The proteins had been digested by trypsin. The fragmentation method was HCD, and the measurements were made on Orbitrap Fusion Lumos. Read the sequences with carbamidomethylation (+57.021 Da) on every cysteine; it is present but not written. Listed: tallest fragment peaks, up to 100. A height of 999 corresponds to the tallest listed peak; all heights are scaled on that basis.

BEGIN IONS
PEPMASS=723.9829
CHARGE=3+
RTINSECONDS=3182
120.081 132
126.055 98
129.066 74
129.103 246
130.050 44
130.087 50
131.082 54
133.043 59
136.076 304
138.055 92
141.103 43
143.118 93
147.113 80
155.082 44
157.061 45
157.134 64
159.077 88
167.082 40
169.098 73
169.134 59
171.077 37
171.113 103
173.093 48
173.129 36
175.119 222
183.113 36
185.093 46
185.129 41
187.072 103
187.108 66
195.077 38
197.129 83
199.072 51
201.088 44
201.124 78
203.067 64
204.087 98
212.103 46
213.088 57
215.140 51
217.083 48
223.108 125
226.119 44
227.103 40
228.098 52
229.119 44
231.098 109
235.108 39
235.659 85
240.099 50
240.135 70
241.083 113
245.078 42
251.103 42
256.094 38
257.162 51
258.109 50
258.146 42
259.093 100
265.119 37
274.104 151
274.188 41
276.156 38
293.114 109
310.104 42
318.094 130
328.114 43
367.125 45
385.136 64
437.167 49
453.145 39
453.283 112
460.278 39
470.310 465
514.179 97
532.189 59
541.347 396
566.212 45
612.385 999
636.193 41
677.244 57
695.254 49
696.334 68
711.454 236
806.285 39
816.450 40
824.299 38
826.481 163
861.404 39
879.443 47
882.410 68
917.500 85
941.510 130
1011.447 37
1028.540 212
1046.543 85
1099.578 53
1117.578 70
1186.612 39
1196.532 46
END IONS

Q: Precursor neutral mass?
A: A neutral mass of 2168.927 Da follows from (m/z − 1.00728) × 3.

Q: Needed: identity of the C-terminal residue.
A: Arginine, symbol R.

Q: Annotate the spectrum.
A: 175.119 (y1 +R) | 274.188 (y2 +V) | 470.310 (y4 +PV) | 235.659 (y4++) | 541.347 (y5 +A) | 612.385 (y6 +A) | 711.454 (y7 +V) | 826.481 (y8 +D) | 941.510 (y9 +N[Deamidated]) | 1028.540 (y10 +S) | 1099.578 (y11 +A) | 1186.612 (y12 +S) | 259.093 (b2 +EQ[Deamidated]) | 532.189 (b5 +SGE) | 695.254 (b6 +Y) | 824.299 (b7 +E) | 257.162 (y2-NH3) | 453.283 (y4-NH3) | 241.083 (b2-H2O) | 328.114 (b3-H2O) | 385.136 (b4-H2O) | 514.179 (b5-H2O) | 677.244 (b6-H2O) | 806.285 (b7-H2O) | 231.098 (a2) | 131.082 (int. SA-CO) | 141.103 (int. AP-CO) | 143.118 (int. VA-CO) | 159.077 (int. SA) | 169.098 (int. AP) | 169.134 (int. PV-CO) | 171.113 (int. VA) | 187.072 (int. GE) | 197.129 (int. PV) | 199.072 (int. Q[Deamidated]S-H2O) | 203.067 (int. SN[Deamidated]) | 217.083 (int. Q[Deamidated]S) | 240.135 (int. AAP) | 256.094 (int. Q[Deamidated]SG-H2O) | 265.119 (int. EY-CO) | 274.104 (int. Q[Deamidated]SG) | 293.114 (int. EY) | 318.094 (int. SN[Deamidated]D) | 437.167 (int. SGEY) | 453.145 (int. YEC) | 133.043 (immonium C(cam)) | 136.076 (immonium Y)

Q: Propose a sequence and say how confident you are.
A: EQ[Deamidated]SGEYECSASN[Deamidated]DVAAPVVR, 0.90

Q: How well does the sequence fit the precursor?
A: Error in ppm: +4.6 (calculated m/z 723.9795).